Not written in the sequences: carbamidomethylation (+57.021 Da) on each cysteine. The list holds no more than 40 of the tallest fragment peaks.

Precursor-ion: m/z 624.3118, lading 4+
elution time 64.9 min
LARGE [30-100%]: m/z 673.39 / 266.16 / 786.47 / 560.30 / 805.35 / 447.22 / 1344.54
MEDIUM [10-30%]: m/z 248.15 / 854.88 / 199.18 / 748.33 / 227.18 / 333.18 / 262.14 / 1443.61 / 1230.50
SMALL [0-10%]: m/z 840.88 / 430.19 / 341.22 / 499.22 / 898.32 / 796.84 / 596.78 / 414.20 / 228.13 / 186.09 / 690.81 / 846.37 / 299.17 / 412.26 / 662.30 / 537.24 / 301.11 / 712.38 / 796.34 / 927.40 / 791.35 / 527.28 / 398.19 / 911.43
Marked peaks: {"186.09": "int. NA", "199.18": "int. II-CO", "227.18": "int. II", "228.13": "int. IN", "248.15": "b2-H2O", "262.14": "y2", "266.16": "b2", "299.17": "int. INA", "301.11": "int. NAD", "333.18": "y3", "341.22": "int. IIN", "398.19": "b10³⁺", "412.26": "int. IINA", "414.20": "int. INAD", "430.19": "y4-NH3", "447.22": "y4", "499.22": "b13³⁺", "537.24": "b14³⁺", "560.30": "y5", "596.78": "b10²⁺", "662.30": "b11²⁺", "673.39": "y6", "690.81": "b12²⁺", "712.38": "b6", "748.33": "b13²⁺", "786.47": "y7", "796.34": "b14-H2O²⁺", "796.84": "b14-NH3²⁺", "805.35": "b14²⁺", "846.37": "b15-NH3²⁺", "854.88": "b15²⁺", "911.43": "b16²⁺"}
Match: HKPTFTPHMDMGDNVIIINADK
How sure: 99%
Molecular formula: C109H172N30O33S2
Theoretical neutral mass: 2493.2145 Da
Precursor error: +1.5 ppm
Bonds covered: 13 of 21
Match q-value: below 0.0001
From protein: Large ribosomal subunit protein uL13 (rplM, A1B6A9)
Protein's organism: Paracoccus denitrificans
Measured neutral mass: 2493.218 Da

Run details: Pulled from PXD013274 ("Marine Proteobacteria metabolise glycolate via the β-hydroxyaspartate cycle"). Origin (species): Paracoccus denitrificans PD1222. Recorded for this sample: strain: PD1222; material: cells; time: mid-exponential phase; extract: SDS lysate, tryptic peptides (SP3). Enzyme: trypsin. The instrument was Q Exactive.